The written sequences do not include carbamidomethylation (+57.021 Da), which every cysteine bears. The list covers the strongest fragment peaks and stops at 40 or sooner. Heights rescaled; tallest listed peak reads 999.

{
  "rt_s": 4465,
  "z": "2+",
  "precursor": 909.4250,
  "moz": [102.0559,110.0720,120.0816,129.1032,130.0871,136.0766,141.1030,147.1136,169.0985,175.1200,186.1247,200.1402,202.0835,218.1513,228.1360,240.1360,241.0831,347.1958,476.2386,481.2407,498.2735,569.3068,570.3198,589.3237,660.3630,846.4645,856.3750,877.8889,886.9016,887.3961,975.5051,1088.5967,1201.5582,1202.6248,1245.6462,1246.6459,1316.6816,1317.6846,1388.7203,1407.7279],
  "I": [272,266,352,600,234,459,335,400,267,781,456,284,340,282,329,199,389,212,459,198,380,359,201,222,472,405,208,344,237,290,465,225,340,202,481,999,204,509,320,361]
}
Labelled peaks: y1 at 147.1136; y2 at 218.1513; y3 at 347.1958; y4 at 476.2386; y5 at 589.3237; y6 at 660.3630; y8 at 846.4645; y9 at 975.5051; y10 at 1088.5967; y11 at 1202.6248; y12 at 1316.6816; y1-18 at 129.1032; y1-17 at 130.0871; y2-18 at 200.1402; b2-18 at 241.0831; a1 at 102.0559
Suggested sequence: EEENNNLESVAIEEAK 99%
PTMs: none
Formula: C74H120N20O33
Precursor mass error: +1.5 ppm
Intensity explained: 37%
Backbone bonds with an ion: 11 of 15
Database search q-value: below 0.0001
Protein: Mlp1p (MLP1, A0A1D8PL86)
Protein's organism: Candida albicans
Precursor neutral mass: 1816.835 Da
Order taken from the database: E1-N4, S9-V10

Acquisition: Organism of origin: Candida albicans. Sample conditions: material: isolated mitochondria; extract: FASP trypsin digest. The protein sample was treated with trypsin for digestion. Spectra were recorded on LTQ Orbitrap Elite using HCD fragmentation.